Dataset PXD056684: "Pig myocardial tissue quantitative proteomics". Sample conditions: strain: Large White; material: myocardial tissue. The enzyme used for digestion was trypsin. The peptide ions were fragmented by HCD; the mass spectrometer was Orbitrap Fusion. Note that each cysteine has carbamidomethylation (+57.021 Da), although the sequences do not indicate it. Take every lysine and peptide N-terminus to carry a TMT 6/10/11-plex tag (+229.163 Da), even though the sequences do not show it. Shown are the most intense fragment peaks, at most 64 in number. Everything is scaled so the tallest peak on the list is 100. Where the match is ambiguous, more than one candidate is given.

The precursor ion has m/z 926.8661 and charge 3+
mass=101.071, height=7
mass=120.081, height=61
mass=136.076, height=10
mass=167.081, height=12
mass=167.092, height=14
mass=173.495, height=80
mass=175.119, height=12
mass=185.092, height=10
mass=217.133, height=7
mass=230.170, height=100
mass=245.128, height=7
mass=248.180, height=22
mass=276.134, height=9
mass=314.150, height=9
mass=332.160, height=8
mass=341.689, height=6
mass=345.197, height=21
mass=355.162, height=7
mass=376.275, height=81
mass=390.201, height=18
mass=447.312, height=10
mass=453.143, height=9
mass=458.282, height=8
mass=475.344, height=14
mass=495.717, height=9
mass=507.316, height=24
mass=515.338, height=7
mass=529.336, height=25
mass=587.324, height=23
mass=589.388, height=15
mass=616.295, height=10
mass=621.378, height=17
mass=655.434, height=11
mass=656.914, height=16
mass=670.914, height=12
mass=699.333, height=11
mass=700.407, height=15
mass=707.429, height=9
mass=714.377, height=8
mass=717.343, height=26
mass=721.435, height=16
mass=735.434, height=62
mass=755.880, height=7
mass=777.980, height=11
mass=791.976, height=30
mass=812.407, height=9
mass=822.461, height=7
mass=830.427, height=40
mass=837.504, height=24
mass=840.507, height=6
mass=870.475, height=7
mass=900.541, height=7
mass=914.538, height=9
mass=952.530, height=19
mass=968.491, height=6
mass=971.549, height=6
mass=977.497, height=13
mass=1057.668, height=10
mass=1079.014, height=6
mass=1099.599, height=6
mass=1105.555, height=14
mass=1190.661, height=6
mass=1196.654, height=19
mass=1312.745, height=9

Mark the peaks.
376.28 [y1], 475.34 [y2], 589.39 [y3], 837.50 [y5], 952.53 [y6], 1099.60 [y7], 1196.65 [y8], 345.20 [b1], 458.28 [b2], 587.32 [b3], 700.41 [b4], 1057.67 [b5], 529.34 [b5(2+)], 621.38 [b7(2+)], 670.91 [b8(2+)], 735.43 [b9(2+)], 791.98 [b10(2+)], 840.51 [b11(2+)], 971.55 [b13(2+)], 167.08 [int PS-18], 185.09 [int PS], 217.13 [int PF-28], 245.13 [int PF], 655.43 [int IKPS], 120.08 [imm(F)], 230.17 [intact tag]

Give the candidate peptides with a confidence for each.
DIEIKPSVELPFN[Deamidated]TFNVK (99%)

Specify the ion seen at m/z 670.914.
m/z 670.914 is assigned as b8(2+), that is, the first 8 residues (DIEIKPSV), charge 2+.

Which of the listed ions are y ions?
y1, y2, y3, y5, y6, y7 and y8.

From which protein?
Titin (A0A480SN35), residues 20165 to 20182; it is shared, with other genes numbering 18.

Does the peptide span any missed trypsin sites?
There are none.